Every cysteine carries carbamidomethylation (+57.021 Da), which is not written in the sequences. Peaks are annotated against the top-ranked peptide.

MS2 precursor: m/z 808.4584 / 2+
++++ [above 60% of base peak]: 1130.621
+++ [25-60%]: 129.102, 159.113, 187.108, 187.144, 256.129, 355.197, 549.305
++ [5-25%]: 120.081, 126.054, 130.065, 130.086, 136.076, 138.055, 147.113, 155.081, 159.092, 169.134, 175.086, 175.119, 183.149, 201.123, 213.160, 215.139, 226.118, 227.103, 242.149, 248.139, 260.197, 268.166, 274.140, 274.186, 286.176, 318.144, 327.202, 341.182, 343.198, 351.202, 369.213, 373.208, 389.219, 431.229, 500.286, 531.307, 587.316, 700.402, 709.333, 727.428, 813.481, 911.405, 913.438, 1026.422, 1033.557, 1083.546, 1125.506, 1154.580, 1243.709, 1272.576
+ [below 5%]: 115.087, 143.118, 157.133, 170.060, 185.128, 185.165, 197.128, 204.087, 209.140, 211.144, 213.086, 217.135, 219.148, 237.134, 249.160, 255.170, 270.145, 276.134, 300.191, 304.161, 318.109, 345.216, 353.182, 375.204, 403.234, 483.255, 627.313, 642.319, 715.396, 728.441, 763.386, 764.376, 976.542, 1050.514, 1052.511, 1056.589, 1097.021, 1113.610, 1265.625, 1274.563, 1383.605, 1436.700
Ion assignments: immonium Y at 136.08, a2 at 159.11, y1 at 175.12, b2 at 187.11, b3-H2O at 256.13, int LPG at 268.17, b3 at 274.14, y2 at 274.19, int VSV at 286.18, int SVL at 300.19, int PGY at 318.14, a4 at 345.22, b4-H2O at 355.20, b4 at 373.21, y3 at 403.23, int LPGY at 431.23, y4-NH3 at 483.26, y4 at 500.29, y5 at 587.32, y6 at 700.40, y13++ at 715.40, y7 at 813.48, y8 at 976.54, y9 at 1033.56, y10-NH3 at 1113.61, y10 at 1130.62, y11 at 1243.71
Peptide: SVSVLPGYLISPEVR
Posterior probability: 0.99
Backbone bonds with an ion: 13 of 14 | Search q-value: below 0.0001 | Order not fixed by the main ion series: S1-V2

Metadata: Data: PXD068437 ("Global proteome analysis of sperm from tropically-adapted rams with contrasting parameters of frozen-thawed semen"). The sample material stems from Ovis aries. The sample: strain: hair sheep. The protein sample was treated with trypsin for digestion. For these measurements the instrument was Q Exactive Plus.